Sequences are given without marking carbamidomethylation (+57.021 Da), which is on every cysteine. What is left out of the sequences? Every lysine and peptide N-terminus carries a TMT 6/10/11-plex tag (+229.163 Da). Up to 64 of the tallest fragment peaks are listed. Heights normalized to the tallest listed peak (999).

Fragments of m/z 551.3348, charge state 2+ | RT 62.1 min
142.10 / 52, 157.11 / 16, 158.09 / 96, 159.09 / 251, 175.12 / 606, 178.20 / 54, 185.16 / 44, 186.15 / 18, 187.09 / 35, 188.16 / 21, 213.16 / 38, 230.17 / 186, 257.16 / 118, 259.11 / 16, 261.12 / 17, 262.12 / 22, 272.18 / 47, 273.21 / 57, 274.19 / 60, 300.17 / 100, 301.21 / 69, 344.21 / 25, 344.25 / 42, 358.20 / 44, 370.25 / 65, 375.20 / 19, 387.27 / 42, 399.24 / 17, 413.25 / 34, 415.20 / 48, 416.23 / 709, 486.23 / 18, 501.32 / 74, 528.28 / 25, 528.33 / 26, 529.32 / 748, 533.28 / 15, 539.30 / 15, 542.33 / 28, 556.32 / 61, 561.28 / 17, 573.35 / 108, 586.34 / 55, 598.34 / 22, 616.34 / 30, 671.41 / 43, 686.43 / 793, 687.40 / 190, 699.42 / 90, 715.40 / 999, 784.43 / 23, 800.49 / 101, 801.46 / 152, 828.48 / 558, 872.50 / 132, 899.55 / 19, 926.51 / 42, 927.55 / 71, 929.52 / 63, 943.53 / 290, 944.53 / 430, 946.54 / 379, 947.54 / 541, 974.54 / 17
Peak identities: 175.12 -> y(1) +R; 274.19 -> y(2) +V; 387.27 -> y(3) +L; 573.35 -> y(4) +W; 686.43 -> y(5) +I; 801.46 -> y(6) +D; 301.21 -> b(1) +A; 416.23 -> b(2) +D; 529.32 -> b(3) +I; 715.40 -> b(4) +W; 828.48 -> b(5) +L; 927.55 -> b(6) +V; 157.11 -> y(1)-18; 158.09 -> y(1)-17; 257.16 -> y(2)-17; 370.25 -> y(3)-17; 556.32 -> y(4)-17; 784.43 -> y(6)-17; 273.21 -> a(1); 501.32 -> a(3); 687.40 -> a(4); 800.49 -> a(5); 899.55 -> a(6); 542.33 -> precursor-18^2+; 185.16 -> int(LV-28); 213.16 -> int(LV); 272.18 -> int(IW-28); 300.17 -> int(IW); 399.24 -> int(WLV); 413.25 -> int(IWL); 415.20 -> int(DIW); 528.28 -> int(DIWL); 159.09 -> immonium W; 230.17 -> tag ion
Proposed peptide: ADIWLVR - very high
Calculated mass: 1100.6545 Da; Precursor error: +0.5 ppm; Share of listed intensity explained: 72%; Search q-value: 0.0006; Protein: UDP-glucuronosyltransferase (Ugt2b1, Q8R084); Organism: Mus musculus; Precursor neutral mass: 1100.655 Da; Order not shown by the fragments: none

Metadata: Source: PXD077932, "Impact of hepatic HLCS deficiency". The sample analysed here came from Mus musculus. Recorded for this sample: run type: fraction series; material: liver; genotype: Hlcs floxed; time: 24 h fasted; tmt mix: eGFP-injected control and iCre-injected Hlcs liver knockout; fraction: 8. Enzyme: trypsin. Acquisition: HCD on Orbitrap Fusion Lumos.